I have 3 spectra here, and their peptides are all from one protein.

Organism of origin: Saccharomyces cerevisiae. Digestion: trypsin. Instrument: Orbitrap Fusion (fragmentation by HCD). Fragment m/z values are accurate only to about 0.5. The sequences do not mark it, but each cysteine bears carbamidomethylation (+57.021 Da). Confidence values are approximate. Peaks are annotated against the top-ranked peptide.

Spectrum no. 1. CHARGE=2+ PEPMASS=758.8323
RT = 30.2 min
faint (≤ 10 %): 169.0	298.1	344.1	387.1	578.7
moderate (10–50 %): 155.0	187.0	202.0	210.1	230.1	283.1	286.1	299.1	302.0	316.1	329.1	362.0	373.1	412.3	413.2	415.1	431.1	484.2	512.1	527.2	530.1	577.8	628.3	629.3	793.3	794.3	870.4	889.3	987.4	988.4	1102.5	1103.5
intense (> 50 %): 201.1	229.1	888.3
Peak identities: {"201.1": "a2", "888.3": "y8", "229.1": "b2", "1102.5": "y10", "987.4": "y9", "628.3": "y6", "412.3": "y4", "286.1": "b3", "530.1": "b5", "1103.5": "y10 iso1", "988.4": "y9 iso1", "283.1": "y3", "512.1": "b5-H2O", "527.2": "y5", "415.1": "b4", "629.3": "b6", "155.0": "y1", "387.1": "a4"}
Putative peptide: VEGEDVEMTDEGAK[+8.0142]
How sure: almost certain
Other contenders: none

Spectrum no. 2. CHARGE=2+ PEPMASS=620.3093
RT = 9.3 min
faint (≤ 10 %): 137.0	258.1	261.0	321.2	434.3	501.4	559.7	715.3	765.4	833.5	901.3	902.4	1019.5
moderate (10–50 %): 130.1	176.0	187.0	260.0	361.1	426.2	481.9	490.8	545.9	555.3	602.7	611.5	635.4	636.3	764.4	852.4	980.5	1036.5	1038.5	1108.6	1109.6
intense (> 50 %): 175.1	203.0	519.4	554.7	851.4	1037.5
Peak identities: {"1037.5": "y9", "175.1": "a2", "851.4": "y7", "519.4": "y9 2+", "203.0": "b2", "554.7": "y10 2+", "1038.5": "y9 iso1", "635.4": "y5", "260.0": "b3", "852.4": "y7 iso1", "1108.6": "y10", "764.4": "y6", "611.5": "precursor-H2O 2+", "545.9": "y10-H2O 2+", "426.2": "y7 2+", "1109.6": "y10 iso1", "980.5": "y8", "361.1": "a4", "481.9": "y8-H2O 2+", "490.8": "y8 2+", "636.3": "y5 iso1", "321.2": "y2", "765.4": "y6 iso1", "1019.5": "y9-H2O", "137.0": "y1-H2O", "901.3": "b9-H2O", "434.3": "y3", "833.5": "y7-H2O"}
Putative peptide: MAGESESNLR[+10.0083]K[+8.0142]
How sure: almost certain
Other contenders: none

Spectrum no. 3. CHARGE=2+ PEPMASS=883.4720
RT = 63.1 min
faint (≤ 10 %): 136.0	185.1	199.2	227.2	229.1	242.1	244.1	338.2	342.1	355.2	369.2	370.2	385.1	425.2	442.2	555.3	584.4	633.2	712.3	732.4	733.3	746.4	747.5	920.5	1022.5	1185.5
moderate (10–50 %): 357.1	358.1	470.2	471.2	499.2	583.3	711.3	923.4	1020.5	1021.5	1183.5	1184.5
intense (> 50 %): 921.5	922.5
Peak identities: {"921.5": "y8", "922.5": "y8 iso1", "357.1": "b3", "470.2": "b4", "1020.5": "y9", "1021.5": "y9 iso1", "1183.5": "y10", "1184.5": "y10 iso1", "358.1": "b3 iso1", "499.2": "y4", "711.3": "y6", "583.3": "b5", "442.2": "a4", "370.2": "y3", "746.4": "b6", "584.4": "b5 iso1", "136.0": "immonium Y", "712.3": "y6 iso1", "229.1": "b2", "185.1": "y1", "555.3": "a5"}
Putative peptide: LDQLIYVPLPDENAR[+10.0083]
How sure: almost certain
Other contenders: none

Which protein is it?
Cell division control protein 48 (CDC48, P25694).

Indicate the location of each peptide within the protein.
MAGESESNLRK (288-298), LDQLIYVPLPDENAR (649-663), VEGEDVEMTDEGAK (727-740).

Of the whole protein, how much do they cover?
40 of 835 residues, which is 5%.